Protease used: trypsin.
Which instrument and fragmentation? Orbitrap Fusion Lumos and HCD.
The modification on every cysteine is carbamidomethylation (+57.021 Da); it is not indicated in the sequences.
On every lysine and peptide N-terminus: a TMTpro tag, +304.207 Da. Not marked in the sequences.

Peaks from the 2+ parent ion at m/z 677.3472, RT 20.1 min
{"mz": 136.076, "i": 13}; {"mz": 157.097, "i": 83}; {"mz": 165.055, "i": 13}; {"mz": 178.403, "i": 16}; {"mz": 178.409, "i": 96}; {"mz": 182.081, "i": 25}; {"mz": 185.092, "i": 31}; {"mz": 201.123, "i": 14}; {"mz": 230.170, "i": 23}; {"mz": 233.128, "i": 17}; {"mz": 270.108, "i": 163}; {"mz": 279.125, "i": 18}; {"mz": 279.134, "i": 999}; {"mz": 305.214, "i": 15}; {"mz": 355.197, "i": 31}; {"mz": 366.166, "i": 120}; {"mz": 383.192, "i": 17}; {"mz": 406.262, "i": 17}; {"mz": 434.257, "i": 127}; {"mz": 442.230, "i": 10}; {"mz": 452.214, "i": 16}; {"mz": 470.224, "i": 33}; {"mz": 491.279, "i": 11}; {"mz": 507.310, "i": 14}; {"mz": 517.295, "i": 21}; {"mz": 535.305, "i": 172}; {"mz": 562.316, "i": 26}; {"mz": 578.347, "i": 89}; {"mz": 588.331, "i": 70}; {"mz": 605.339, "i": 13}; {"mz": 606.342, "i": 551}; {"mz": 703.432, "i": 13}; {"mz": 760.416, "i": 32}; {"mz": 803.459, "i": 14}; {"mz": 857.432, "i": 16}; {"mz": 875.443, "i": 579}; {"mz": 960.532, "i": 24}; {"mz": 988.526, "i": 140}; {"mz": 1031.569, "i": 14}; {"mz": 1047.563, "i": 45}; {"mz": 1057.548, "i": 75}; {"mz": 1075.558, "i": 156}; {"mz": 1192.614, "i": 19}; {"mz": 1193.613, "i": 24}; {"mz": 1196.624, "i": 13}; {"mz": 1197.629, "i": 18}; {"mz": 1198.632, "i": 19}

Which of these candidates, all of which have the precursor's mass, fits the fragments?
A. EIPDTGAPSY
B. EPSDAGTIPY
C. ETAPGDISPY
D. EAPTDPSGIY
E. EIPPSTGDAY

C, ETAPGDISPY.

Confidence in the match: secure
Annotation: y1 at 182.081, y2 at 279.134, y3 at 366.166, b1 at 434.257, b2 at 535.305, b3 at 606.342, b5 at 760.416, b6 at 875.443, b7 at 988.526, b8 at 1075.558, b2-H2O at 517.295, b3-H2O at 588.331, b6-H2O at 857.432, b8-H2O at 1057.548, a1 at 406.262, a2 at 507.310, a3 at 578.347, a7 at 960.532, a8 at 1047.563, internal SP-CO at 157.097, internal SP at 185.092, internal IS at 201.123, internal PGD at 270.108, internal PGDI at 383.192, internal PGDIS at 470.224, Y immonium at 136.076, tag ion at 305.214